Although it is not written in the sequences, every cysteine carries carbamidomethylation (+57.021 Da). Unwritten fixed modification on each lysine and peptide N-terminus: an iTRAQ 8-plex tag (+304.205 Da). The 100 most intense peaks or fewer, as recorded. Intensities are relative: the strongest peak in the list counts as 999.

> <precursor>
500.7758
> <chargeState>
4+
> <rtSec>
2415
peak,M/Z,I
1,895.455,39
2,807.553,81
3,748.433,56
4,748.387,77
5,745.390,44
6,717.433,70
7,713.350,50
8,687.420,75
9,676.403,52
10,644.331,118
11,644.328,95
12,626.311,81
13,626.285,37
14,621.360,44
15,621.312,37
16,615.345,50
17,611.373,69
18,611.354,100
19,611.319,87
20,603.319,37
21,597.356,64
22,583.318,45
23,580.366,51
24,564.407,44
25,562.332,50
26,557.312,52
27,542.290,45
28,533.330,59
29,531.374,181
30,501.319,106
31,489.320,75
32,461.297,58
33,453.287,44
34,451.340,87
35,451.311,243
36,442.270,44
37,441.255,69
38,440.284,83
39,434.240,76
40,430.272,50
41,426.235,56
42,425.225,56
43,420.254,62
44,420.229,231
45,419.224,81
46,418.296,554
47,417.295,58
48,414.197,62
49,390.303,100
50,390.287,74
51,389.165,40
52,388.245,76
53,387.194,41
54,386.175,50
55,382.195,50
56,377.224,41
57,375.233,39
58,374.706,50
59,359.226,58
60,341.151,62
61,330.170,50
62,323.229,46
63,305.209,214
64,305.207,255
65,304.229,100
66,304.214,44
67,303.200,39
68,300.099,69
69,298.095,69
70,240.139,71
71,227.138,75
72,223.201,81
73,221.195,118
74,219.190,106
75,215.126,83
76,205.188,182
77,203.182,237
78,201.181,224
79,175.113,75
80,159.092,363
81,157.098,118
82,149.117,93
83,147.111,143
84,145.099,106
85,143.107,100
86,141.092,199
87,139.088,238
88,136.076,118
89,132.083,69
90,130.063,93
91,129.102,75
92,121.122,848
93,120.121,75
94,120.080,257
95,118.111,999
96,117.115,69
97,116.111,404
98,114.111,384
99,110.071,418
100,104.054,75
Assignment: ILEGMGVTFHCK
Est. probability: 99%
PTMs: only the fixed ones | Formula: C75[13C]14H146N22[15N]2O23S2 | Monoisotopic mass: 1999.0844 Da | Matched intensity: 41% | Bonds covered: 7 of 11 | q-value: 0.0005 | Taxon: Felis catus | Measured neutral mass: 1999.074 Da | Residues the ladder does not order: E3-G4, M5-T8
Fragment assignments: 104.05 (imm(M)), 110.07 (imm(H)), 114.11 (tag reporter), 116.11 (tag reporter), 117.12 (tag reporter), 118.11 (tag reporter), 120.12 (tag reporter), 121.12 (tag reporter), 305.21 (whole tag), 374.71 (y3 2+), 390.30 (a1), 418.30 (b1), 451.31 (y1), 531.37 (b2), 611.35 (y2), 717.43 (b4), 748.39 (y3), 895.46 (y4)

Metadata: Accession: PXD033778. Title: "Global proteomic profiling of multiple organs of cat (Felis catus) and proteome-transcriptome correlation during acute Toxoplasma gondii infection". The sample is from Felis catus. Sample details: time: 7 days post-infection. The digest was prepared with trypsin. Note that the instrument was TripleTOF 5600.